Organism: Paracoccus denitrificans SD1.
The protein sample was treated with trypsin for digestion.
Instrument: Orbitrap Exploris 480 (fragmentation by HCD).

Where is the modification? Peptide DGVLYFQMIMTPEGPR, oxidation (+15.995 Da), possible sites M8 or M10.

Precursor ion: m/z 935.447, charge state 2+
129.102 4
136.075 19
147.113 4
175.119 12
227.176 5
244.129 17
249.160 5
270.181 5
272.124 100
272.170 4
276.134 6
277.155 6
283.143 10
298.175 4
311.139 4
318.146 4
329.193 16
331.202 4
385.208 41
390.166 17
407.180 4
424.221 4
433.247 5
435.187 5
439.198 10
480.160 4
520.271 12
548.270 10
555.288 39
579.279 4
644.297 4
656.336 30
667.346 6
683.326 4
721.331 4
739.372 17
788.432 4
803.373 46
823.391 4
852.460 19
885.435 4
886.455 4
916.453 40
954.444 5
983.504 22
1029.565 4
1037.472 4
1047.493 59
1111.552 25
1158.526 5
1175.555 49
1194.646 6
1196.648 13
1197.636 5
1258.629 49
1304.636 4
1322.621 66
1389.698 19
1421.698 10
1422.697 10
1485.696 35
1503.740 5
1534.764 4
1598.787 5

Checked against y7 at 803.373, y8 at 916.453 and b8 at 954.444: M10 fits, no fit for M8. The site is M10, and the peptide is written DGVLYFQMIM[Oxidation]TPEGPR.

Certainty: confident
Fragment assignments: immonium Y 136.075, y1 175.119, a3 244.129, internal-LY-CO 249.160, internal-GVL 270.181, b3 272.124, y2 272.170, internal-FQ 276.134, internal-LY 277.155, internal-YF-CO 283.143, internal-YF 311.139, y3 329.193, b4 385.208, internal-LYF 424.221, internal-GVLY 433.247, internal-YFQ 439.198, b5 548.270, y5 555.288, y10-H2O++ 579.279, y6 656.336, y7-CH4SO 739.372, y7 803.373, b7 823.391, y8-CH4SO 852.460, y8 916.453, b8 954.444, y9 1047.493, y10-CH4SO 1111.552, y10-NH3 1158.526, y10 1175.555, y11-CH4SO 1258.629, y11 1322.621, y12 1485.696, y13-CH4SO 1534.764, y13 1598.787